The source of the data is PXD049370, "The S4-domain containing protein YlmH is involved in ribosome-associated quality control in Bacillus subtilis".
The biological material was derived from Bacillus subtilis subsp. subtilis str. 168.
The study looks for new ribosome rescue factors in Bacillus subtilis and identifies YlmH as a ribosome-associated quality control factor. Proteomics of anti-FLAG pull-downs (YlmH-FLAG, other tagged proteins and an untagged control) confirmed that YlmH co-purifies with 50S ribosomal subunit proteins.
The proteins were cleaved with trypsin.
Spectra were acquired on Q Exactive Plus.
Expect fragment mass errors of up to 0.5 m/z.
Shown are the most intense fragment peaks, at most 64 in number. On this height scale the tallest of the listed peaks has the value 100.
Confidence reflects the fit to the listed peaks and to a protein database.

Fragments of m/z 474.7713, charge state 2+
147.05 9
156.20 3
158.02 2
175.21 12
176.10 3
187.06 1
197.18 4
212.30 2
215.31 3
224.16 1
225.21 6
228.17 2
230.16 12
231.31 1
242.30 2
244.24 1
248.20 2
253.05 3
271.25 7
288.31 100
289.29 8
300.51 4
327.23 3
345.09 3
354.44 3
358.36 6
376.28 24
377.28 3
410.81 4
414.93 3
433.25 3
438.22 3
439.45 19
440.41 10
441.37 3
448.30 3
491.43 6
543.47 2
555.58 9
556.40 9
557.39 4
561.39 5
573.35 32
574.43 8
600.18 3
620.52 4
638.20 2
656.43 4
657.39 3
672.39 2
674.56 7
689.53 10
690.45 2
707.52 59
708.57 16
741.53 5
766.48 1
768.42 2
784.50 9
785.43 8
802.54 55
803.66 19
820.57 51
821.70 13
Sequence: KLSEDTKK - confident, 99%
Formula: C40H73N11O15 | Matched intensity: 54% | Organism: Bacillus subtilis | Measured neutral mass: 947.528 Da | Stretches of unproven order: none
Identified fragments:
147.05 9 [y1]
156.20 3 [unknown]
158.02 2 [unknown]
175.21 12 [unknown]
176.10 3 [unknown]
187.06 1 [unknown]
197.18 4 [unknown]
212.30 2 [unknown]
215.31 3 [unknown]
224.16 1 [unknown]
225.21 6 [b2-17]
228.17 2 [unknown]
230.16 12 [unknown]
231.31 1 [unknown]
242.30 2 [b2]
244.24 1 [unknown]
248.20 2 [unknown]
253.05 3 [unknown]
271.25 7 [unknown]
288.31 100 [unknown]
289.29 8 [unknown]
300.51 4 [unknown]
327.23 3 [unknown]
345.09 3 [unknown]
354.44 3 [unknown]
358.36 6 [y3-18]
376.28 24 [y3]
377.28 3 [y3 isotope]
410.81 4 [unknown]
414.93 3 [unknown]
433.25 3 [unknown]
438.22 3 [unknown]
439.45 19 [unknown]
440.41 10 [unknown]
441.37 3 [unknown]
448.30 3 [unknown]
491.43 6 [y4]
543.47 2 [unknown]
555.58 9 [unknown]
556.40 9 [unknown]
557.39 4 [unknown]
561.39 5 [unknown]
573.35 32 [b5]
574.43 8 [b5 isotope]
600.18 3 [unknown]
620.52 4 [y5]
638.20 2 [unknown]
656.43 4 [b6-18]
657.39 3 [unknown]
672.39 2 [unknown]
674.56 7 [b6]
689.53 10 [y6-18]
690.45 2 [unknown]
707.52 59 [y6]
708.57 16 [y6 isotope]
741.53 5 [unknown]
766.48 1 [unknown]
768.42 2 [unknown]
784.50 9 [b7-18]
785.43 8 [unknown]
802.54 55 [b7]
803.66 19 [b7 isotope]
820.57 51 [y7]
821.70 13 [y7 isotope]